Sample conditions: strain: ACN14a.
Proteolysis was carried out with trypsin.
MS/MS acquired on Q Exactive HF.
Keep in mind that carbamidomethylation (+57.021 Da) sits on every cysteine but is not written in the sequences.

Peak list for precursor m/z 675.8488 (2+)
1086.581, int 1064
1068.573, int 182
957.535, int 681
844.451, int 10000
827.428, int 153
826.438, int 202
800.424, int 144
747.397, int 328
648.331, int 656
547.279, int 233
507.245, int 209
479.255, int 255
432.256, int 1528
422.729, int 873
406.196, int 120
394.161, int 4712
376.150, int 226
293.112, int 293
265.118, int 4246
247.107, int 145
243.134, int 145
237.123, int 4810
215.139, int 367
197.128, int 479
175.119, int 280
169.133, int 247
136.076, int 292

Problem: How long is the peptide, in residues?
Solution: The peptide is 12 residues long.

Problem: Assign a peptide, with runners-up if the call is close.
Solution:
1. TYEIPVTDGTVR (99%)

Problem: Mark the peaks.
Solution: 844.451: y8+; 237.123: a2+; 394.161: b3+; 265.118: b2+; 432.256: y4+; 1086.581: y10+; 422.729: y8++; 957.535: y9+; 648.331: y6+; 197.128: internal PV; 215.139: internal EI-CO; 747.397: y7+; 293.112: internal YE; 136.076: immonium Y; 175.119: y1+; 169.133: internal PV-CO; 547.279: y5+; 376.150: b3-H2O+; 507.245: b4+; 826.438: y8-H2O+; 1068.573: y10-H2O+; 827.428: y8-NH3+; 247.107: b2-H2O+; 243.134: internal EI; 406.196: internal YEI

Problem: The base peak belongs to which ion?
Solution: Ion: y8+. m/z: 844.451. Corresponds to the last 8 residues (PVTDGTVR), charge 1+.

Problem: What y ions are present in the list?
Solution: y1, y4, y5, y6, y7, y8, y9 and y10.

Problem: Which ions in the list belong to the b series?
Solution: b2, b3 and b4.

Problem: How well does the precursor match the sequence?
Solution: Error in ppm: +0.3 (calculated m/z 675.8486).